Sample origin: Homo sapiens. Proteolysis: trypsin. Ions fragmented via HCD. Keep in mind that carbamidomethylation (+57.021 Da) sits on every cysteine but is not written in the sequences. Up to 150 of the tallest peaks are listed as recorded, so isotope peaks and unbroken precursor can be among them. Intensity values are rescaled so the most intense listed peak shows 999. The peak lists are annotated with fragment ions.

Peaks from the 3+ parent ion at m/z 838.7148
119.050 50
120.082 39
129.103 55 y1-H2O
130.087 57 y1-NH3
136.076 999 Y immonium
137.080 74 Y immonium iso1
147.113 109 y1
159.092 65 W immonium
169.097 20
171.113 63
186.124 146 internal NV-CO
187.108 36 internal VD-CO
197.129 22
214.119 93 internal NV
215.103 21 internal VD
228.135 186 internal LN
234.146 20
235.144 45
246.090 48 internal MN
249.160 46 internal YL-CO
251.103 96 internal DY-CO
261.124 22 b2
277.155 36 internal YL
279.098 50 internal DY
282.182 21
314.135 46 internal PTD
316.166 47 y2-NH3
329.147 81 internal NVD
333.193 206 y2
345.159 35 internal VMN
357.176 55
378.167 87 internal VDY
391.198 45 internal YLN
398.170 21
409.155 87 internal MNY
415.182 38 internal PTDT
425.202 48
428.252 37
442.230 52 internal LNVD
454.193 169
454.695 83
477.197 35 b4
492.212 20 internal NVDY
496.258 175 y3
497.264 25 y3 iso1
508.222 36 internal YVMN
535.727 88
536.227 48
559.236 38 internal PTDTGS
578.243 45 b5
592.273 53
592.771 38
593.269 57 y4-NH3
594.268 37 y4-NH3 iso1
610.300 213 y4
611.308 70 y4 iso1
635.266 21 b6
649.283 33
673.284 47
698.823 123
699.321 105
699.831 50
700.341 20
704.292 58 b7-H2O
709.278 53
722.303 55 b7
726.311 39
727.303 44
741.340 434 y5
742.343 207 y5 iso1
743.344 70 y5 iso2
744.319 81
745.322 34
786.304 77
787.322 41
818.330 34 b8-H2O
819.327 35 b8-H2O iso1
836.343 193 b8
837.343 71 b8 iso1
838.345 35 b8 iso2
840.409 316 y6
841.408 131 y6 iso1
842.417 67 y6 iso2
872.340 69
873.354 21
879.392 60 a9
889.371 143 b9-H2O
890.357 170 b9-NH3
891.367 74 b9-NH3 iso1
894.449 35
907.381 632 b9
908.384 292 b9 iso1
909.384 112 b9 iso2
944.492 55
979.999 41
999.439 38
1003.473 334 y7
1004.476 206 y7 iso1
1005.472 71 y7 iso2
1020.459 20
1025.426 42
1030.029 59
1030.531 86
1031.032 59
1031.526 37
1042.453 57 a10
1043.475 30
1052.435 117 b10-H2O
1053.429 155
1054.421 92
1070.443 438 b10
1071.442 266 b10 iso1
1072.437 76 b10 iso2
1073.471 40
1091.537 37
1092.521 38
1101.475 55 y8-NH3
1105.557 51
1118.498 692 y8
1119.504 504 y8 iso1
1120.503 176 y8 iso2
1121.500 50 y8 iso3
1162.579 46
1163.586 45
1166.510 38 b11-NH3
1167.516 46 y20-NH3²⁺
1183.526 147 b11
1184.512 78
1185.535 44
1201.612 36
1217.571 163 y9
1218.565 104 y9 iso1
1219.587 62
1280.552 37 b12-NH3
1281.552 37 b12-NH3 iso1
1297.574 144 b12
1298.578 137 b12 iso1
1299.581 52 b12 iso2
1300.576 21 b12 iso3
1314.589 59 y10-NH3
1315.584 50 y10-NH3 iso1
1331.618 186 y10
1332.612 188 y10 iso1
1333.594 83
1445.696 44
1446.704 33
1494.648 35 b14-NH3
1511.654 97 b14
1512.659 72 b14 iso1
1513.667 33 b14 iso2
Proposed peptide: YPTDTGSNAYLNVDYVMNYWK
Confidence in the match: moderate
Other contenders: PYTDTGSNAYLNVDYVMNYWK [very low]
The order of two neighbouring residues is in doubt.